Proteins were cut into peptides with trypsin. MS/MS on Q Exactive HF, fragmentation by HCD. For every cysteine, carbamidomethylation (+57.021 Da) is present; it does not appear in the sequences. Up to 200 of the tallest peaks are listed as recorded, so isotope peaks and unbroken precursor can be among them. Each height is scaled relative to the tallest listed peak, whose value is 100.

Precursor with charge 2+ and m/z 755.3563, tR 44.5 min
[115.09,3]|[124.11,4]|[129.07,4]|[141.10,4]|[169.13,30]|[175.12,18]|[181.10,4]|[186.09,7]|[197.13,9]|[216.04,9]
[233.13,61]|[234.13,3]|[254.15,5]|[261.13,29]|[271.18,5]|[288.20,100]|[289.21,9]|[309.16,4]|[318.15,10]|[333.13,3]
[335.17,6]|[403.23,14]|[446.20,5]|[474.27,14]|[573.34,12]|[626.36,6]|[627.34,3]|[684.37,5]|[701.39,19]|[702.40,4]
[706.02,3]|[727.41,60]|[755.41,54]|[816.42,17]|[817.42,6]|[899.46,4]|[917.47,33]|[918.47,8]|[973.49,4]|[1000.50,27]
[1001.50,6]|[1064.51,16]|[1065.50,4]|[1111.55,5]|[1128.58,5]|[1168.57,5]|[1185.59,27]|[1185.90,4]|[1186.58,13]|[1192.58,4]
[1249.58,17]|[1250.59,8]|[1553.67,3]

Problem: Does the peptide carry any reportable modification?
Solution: Modified: yes (oxidation on M1 and oxidation on M5).

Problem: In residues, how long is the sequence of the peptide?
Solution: 13 residues.

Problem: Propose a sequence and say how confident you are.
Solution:
  M(+15.99)LGQM(+15.99)TDQVADLR, 99%

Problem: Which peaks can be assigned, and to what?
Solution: 175.12: y1, 186.09: GQ internal, 197.13: b2-64, 233.13: a2, 234.13: a2 isotope, 254.15: b3-64, 261.13: b2, 271.18: y2-17, 288.20: y2, 289.21: y2 isotope, 318.15: b3, 333.13: GQM(+15.99) internal, 403.23: y3, 446.20: b4, 474.27: y4, 573.34: y5, 684.37: y6-17, 701.39: y6, 702.40: y6 isotope, 816.42: y7, 817.42: y7 isotope, 899.46: y8-18, 917.47: y8, 918.47: y8 isotope, 1000.50: y9-64, 1001.50: y9-64 isotope, 1064.51: y9, 1185.59: y11-64, 1186.58: y11-64 isotope, 1192.58: y10, 1249.58: y11, 1250.59: y11 isotope

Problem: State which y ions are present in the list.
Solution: y1, y2, y3, y4, y5, y6, y7, y8, y9, y10 and y11.

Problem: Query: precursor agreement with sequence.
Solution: By calculation the m/z is 755.3554, which means an error of +1.1 ppm.

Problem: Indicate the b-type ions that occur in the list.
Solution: b2, b3 and b4.

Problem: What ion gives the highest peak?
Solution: Ion: y2. m/z: 288.20. Corresponds to the last 2 residues (LR), charge 1+.